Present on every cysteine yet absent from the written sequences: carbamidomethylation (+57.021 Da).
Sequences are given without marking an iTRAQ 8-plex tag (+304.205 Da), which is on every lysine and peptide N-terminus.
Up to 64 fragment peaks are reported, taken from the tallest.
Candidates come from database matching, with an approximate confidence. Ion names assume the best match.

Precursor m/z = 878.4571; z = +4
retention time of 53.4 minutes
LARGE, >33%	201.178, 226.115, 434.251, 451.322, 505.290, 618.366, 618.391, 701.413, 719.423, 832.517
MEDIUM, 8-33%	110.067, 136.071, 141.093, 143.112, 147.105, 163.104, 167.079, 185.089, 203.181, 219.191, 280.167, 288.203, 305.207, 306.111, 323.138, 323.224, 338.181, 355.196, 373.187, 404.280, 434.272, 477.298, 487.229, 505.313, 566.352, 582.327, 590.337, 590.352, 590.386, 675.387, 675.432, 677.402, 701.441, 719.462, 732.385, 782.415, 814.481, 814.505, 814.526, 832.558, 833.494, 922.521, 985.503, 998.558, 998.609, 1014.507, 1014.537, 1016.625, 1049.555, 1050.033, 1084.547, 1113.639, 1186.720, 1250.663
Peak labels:
451.322	y1 +K
566.352	y2 +D
782.415	y4 +ES
1014.507	y6 +TM
434.251	b1 +E
505.290	b2 +A
618.366	b3 +L
719.423	b4 +T
832.517	b5 +L
1186.720	b9
701.413	b4-H2O
814.505	b5-H2O
477.298	a2
590.386	a3
338.181	int THV
355.196	int PSIG
373.187	int PQF
487.229	int NPQF
582.327	int PSIGIN
Candidate: EALTLPSIGINPQFINFTHVTMESDK (prob. 90%)
Elemental formula: C144[13C]14H252N38[15N]2O47S | Backbone bonds with an ion: 10 of 25 | Precursor neutral mass: 3509.799 Da

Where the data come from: The sample derives from Arachis hypogaea. Conditions of this sample: run type: fraction series; material: shell; extract: high-pH reversed-phase peptide fraction; itraq channels: mixed treatment conditions. Enzyme used for proteolysis: trypsin. These spectra were measured on TripleTOF 5600.